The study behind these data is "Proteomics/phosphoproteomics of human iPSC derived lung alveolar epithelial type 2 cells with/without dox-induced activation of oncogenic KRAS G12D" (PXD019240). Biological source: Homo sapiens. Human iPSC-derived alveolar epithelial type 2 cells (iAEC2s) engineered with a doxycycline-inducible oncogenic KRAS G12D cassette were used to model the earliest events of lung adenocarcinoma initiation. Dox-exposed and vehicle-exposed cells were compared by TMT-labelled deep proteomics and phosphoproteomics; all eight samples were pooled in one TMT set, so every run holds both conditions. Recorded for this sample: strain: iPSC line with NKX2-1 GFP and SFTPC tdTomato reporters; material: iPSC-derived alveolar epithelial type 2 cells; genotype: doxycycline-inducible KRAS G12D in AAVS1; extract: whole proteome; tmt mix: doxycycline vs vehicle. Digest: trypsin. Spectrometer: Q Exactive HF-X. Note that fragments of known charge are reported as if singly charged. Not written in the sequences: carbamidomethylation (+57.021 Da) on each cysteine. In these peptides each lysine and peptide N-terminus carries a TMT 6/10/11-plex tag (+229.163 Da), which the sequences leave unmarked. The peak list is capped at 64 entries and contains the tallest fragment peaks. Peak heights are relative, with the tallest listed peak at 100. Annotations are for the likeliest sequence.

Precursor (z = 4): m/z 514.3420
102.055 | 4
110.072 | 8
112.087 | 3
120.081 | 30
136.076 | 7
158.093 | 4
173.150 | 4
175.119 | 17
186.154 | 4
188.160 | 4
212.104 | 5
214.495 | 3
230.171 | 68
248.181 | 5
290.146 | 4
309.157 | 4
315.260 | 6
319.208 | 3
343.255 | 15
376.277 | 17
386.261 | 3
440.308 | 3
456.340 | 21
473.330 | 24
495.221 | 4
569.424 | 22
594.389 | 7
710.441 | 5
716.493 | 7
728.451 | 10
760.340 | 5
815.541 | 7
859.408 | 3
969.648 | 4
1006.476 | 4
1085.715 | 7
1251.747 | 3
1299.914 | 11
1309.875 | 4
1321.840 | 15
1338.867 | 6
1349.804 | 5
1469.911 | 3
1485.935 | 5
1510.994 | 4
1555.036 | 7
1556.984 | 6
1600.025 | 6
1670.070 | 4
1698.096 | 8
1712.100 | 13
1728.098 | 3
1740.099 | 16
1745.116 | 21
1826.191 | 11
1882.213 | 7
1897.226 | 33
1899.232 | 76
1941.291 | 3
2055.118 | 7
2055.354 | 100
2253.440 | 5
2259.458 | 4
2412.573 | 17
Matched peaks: 376.277 y1 +K; 473.330 y2 +P; 728.451 y5 +PSA; 1085.715 y6 +K; 1338.867 y8 +PR; 1485.935 y9 +F; 1712.100 y11 +IL; 343.255 b1 +L; 456.340 b2 +I; 569.424 b3 +L; 716.493 b4 +F; 969.648 b6 +PR; 1510.994 b9 +KPS; 710.441 y5-18; 1321.840 y8-17; 1309.875 b7-17; 315.260 a1; 112.087 imm. R-17; 120.081 imm. F; 230.171 intact tag
Putative IDs: {"LILFPRKPSAPK": "confident"}
Explained intensity: 38% | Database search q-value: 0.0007 | Protein match: Large ribosomal subunit protein eL13 (RPL13, P26373) | Residues: 124-135 | Precursor neutral mass: 2053.339 Da | Residues the ladder does not order: P5-R6, P8-S9